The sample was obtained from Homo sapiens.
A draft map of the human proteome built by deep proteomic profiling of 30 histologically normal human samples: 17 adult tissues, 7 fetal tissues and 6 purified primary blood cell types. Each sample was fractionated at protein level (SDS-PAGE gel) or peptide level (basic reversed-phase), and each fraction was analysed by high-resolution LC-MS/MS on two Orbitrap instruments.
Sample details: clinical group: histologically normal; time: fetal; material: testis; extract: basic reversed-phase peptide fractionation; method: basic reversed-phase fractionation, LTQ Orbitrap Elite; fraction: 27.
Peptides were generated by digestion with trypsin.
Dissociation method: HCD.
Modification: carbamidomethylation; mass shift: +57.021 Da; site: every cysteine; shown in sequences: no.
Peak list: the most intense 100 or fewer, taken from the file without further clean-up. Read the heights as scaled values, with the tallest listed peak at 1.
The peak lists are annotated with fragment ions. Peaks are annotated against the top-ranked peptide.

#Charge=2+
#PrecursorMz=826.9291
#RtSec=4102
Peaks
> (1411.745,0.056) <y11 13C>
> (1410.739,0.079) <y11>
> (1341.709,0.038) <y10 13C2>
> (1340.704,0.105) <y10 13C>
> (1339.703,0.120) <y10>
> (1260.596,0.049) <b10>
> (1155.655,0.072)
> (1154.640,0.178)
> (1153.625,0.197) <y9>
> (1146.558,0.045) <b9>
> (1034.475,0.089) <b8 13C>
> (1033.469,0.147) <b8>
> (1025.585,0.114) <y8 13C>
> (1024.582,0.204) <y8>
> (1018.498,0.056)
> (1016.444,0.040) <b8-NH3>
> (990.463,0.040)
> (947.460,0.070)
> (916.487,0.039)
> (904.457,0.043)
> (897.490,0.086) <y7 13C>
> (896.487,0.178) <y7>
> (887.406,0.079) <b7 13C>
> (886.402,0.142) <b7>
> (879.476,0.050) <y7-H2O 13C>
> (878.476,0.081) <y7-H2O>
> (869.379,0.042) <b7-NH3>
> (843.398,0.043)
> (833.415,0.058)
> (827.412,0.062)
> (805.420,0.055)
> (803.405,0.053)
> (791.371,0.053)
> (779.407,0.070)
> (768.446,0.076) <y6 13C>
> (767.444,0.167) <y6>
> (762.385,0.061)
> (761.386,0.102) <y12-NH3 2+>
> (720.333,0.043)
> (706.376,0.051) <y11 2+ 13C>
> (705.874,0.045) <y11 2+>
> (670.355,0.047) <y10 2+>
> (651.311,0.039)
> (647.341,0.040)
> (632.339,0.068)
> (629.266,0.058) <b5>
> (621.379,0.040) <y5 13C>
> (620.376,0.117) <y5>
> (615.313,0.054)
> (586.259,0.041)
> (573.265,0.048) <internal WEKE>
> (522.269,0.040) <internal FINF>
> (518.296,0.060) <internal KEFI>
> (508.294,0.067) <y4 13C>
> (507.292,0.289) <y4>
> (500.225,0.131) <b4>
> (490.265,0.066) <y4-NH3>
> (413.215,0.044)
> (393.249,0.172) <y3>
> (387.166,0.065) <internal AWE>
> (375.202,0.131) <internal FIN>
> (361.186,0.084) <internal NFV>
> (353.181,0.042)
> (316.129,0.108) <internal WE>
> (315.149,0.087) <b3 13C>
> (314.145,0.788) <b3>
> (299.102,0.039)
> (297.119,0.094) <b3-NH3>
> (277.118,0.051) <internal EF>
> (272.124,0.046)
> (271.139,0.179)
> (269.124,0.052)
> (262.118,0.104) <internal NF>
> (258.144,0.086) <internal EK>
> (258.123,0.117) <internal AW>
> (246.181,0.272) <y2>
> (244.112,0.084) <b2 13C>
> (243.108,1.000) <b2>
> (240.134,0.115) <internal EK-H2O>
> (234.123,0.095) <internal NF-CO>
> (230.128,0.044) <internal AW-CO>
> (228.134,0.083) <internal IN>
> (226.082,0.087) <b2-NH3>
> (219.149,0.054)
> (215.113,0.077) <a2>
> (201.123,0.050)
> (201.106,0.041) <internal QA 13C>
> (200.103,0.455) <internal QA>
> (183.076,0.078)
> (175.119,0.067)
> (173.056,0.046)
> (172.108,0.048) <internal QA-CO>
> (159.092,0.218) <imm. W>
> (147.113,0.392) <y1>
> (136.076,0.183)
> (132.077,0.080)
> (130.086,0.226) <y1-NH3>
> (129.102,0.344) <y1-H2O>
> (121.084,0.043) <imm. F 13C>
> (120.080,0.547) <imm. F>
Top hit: [+43.0058]-AQAWEKEFINFVK 99%
Monoisotopic mass: 1651.8358 Da | Error: +4.7 ppm | Share of listed intensity explained: 81% | Precursor neutral mass: 1651.844 Da